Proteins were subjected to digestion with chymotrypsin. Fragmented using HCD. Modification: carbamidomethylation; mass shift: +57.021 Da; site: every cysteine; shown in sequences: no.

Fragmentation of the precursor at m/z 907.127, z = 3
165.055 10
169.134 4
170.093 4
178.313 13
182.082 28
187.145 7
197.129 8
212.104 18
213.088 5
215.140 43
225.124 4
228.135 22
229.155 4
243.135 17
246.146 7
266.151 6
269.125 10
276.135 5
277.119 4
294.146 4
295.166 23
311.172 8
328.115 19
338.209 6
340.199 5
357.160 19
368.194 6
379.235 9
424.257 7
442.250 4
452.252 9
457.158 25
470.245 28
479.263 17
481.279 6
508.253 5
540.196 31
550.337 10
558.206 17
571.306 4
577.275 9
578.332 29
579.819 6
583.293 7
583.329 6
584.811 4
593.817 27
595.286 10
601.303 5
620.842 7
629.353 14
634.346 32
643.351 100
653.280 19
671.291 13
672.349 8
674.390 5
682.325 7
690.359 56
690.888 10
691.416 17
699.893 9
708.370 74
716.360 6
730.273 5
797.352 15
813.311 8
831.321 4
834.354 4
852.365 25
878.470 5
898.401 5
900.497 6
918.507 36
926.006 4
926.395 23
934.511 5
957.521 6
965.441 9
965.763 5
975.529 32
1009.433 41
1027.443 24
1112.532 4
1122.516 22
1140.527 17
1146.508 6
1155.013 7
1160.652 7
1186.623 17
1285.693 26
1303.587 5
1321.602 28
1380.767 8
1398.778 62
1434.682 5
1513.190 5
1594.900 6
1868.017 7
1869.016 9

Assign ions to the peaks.
y(1)	182.082
y(2)	295.166
y(7)	852.365
y(8)	965.441
y(11)	1321.602
y(12)	1434.682
b(2)	243.135
b(4)	508.253
b(5)	595.286
b(6)	708.370
b(8)	918.507
b(9)	975.529
b(11)	1186.623
b(11)²⁺	593.817
b(12)	1285.693
b(12)²⁺	643.351
b(13)	1398.778
b(13)²⁺	699.893
b(15)	1594.900
b(17)	1868.017
b(17)²⁺	934.511
y(7)-H2O	834.354
y(11)-H2O	1303.587
b(2)-H2O	225.124
b(5)-H2O	577.275
b(6)-H2O	690.359
b(8)-H2O	900.497
b(9)-H2O	957.521
b(9)-H2O²⁺	479.263
b(11)-H2O²⁺	584.811
b(12)-H2O²⁺	634.346
b(13)-H2O	1380.767
b(13)-H2O²⁺	690.888
b(17)-NH3²⁺	926.006
a(2)	215.140
int(PV-CO)	169.134
int(PV)	197.129
int(PN)	212.104
int(PD)	213.088
int(GPN)	269.125
int(PNV)	311.172
int(PDN[Deamidated])	328.115
int(PVC)	357.160
int(GPNV)	368.194
int(PNVL)	424.257
int(PDN[Deamidated]E)	457.158
int(LPVC)	470.245
int(PDN[Deamidated]ET)	558.206
int(PLGPNV)	578.332
int(PDN[Deamidated]ETL)	671.291
int(PVCLPD)	682.325
b(17) isotope	1869.016

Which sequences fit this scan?
1. ELQHSIPLGPNVLPVCLPDN[Deamidated]ETLY - 0.95

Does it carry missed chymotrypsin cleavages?
After L2, L8 and L23; 3 in total.

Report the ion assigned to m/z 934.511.
At m/z 934.511: b(17)²⁺, corresponding to the first 17 residues (ELQHSIPLGPNVLPVCL), charge 2+.

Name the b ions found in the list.
b2, b4, b5, b6, b8, b9, b11, b12, b13, b15 and b17.

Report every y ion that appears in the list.
y1, y2, y7, y8, y11 and y12.